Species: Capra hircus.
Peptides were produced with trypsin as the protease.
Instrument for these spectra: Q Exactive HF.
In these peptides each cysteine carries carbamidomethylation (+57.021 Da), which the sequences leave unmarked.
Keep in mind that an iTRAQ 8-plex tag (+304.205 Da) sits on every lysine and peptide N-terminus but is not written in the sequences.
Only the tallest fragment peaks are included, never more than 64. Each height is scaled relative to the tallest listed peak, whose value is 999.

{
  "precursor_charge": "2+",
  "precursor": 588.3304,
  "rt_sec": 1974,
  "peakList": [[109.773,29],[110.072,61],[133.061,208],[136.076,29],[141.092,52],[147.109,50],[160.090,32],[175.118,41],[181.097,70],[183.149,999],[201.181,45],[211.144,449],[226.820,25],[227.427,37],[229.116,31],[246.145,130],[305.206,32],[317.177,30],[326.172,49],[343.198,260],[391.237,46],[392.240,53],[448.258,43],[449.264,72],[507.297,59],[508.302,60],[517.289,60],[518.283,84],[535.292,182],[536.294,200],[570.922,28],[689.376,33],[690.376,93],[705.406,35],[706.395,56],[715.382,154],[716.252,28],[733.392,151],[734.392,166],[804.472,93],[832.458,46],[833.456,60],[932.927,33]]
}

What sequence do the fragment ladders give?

Given a precursor m/z of 588.3304 and a charge of 2+, the neutral mass equals 1174.646 Da.

y series, C-terminal end first, starting from the mass of water plus a proton (19.018):
y1 133.061: +114.043 = N
y2 246.145: +113.084 = L/I
y3 343.198: +97.053 = P
Spacing between the final y ion and MH+: 832.46 = an unread stretch

b series, read from the N-terminus, beginning at a proton (1.007):
b1 392.240: +391.233 = S with the terminal +304.21
b2 449.264: +57.024 = G
b3 536.294: +87.030 = S
b5 734.392: +198.098 = possibly P + T
b6 833.456: +99.064 = V
Last b -> MH+ - H2O (whole peptide): 324.19 = an unread stretch

Result: SGS[gap 198.098]VPLN, incomplete where a mass is shown. Read L as L or I.

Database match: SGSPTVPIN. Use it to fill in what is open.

198.098 Da is PT, whose residues add up to 198.100.
Whole peptide: calculated 1174.650 Da, measured 1174.646.

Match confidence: 0.99
Peak labels:
y_1 133.061
y_2-17 229.116
y_2 246.145
y_3-17 326.172
y_3 343.198
b_1 392.240
b_2 449.264
a_3 508.302
b_3-18 518.283
b_3 536.294
a_5 706.395
b_5 734.392
b_6 833.456